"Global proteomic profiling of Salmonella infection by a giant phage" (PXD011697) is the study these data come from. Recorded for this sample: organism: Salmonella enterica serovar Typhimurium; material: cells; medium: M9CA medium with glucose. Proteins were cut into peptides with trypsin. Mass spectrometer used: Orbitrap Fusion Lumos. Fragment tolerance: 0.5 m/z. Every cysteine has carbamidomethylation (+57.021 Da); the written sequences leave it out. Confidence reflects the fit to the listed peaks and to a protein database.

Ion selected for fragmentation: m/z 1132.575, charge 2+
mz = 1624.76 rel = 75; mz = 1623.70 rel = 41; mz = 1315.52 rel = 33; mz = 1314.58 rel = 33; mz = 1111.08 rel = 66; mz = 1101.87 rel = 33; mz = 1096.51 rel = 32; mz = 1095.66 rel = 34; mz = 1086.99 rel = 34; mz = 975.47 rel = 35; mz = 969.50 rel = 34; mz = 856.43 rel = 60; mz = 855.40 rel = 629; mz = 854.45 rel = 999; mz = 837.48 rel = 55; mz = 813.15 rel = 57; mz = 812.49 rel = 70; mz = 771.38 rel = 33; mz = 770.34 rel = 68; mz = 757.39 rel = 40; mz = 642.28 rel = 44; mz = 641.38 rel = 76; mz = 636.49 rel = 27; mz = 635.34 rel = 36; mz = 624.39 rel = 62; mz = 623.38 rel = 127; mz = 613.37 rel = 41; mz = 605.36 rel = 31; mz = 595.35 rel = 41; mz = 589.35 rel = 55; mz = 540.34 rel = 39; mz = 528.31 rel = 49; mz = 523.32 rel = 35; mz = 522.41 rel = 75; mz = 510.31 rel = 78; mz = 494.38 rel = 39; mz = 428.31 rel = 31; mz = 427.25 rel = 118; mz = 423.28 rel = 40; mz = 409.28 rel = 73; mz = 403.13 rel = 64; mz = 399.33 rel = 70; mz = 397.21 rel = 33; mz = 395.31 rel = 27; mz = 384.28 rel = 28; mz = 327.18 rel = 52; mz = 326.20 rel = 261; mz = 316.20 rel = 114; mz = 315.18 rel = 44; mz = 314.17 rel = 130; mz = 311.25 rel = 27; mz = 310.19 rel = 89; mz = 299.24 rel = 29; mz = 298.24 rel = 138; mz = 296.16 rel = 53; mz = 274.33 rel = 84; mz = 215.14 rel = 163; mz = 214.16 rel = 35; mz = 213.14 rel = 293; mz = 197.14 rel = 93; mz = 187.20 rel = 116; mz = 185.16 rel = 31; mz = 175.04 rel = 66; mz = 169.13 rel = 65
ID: TLTPDIPVLSEEDPPAWEVR
Est. probability: 0.99
Other candidates: none in contention
Share of listed intensity explained: 57%; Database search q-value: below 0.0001; Measured neutral mass: 2263.135 Da; Order taken from the database: T1-L2, P4-D5, P7-V8, S10-E12, P15-A16
Annotation:
y1: 175.04
y2: 274.33
y3: 403.13
y4: 589.35
y6: 757.39
y7: 854.45
y8: 969.50
y11: 1314.58
y14++: 812.49
b2: 215.14
b3: 316.20
b5: 528.31
b6: 641.38
b8: 837.48
b2-H2O: 197.14
b3-H2O: 298.24
b4-H2O: 395.31
b5-H2O: 510.31
b6-H2O: 623.38
a2: 187.20
a6: 613.37
b6-H2O isotope: 624.39
y7 isotope: 855.40
y11 isotope: 1315.52